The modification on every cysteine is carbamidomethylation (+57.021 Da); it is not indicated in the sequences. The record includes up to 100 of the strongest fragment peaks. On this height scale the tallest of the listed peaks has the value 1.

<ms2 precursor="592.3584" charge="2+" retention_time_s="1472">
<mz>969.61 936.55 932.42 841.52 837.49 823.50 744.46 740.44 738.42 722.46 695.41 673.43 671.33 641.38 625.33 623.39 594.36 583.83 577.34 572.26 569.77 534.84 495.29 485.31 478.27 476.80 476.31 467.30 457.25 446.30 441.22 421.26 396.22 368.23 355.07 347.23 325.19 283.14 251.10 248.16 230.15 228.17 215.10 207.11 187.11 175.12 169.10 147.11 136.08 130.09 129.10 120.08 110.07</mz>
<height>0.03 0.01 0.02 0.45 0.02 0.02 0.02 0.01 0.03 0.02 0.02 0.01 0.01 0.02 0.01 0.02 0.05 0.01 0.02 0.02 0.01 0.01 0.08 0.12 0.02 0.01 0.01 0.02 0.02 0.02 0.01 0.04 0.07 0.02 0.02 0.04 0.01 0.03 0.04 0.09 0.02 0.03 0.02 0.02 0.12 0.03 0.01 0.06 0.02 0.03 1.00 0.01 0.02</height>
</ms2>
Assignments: 147.11 = y1, 248.16 = y2, 347.23 = y3, 446.30 = y4, 744.46 = y7, 841.52 = y8, 421.26 = y8++, 969.61 = y9, 485.31 = y9++, 534.84 = y10++, 215.10 = b2, 625.33 = b6, 738.42 = b7, 837.49 = b8, 936.55 = b9, 129.10 = y1-H2O, 130.09 = y1-NH3, 230.15 = y2-H2O, 823.50 = y8-H2O, 476.31 = y9-H2O++, 476.80 = y9-NH3++, 325.19 = b3-H2O, 187.11 = a2, 169.10 = int. PA, 228.17 = int. VK, 283.14 = int. PAN, 396.22 = int. PANL, 495.29 = int. PANLV, 594.36 = int. PANLVV
Suggested sequence: DVKPANLVVTK
Chance of being right: 99%
Chemical formula: C53H94N14O16
Theoretical neutral mass: 1182.6972 Da
Mass error: +4.2 ppm
Matched intensity: 86%
Bonds covered: 9 of 10
Neutral mass: 1182.702 Da

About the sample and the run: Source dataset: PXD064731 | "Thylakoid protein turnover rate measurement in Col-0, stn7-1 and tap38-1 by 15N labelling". In terms of species, the sample is from Arabidopsis thaliana. Recorded for this sample: strain: Col-0; genotype: wild type; treatment: 15N metabolic labelling. Protein digestion was performed with trypsin. Spectra were recorded on Orbitrap Exploris 240 using HCD fragmentation.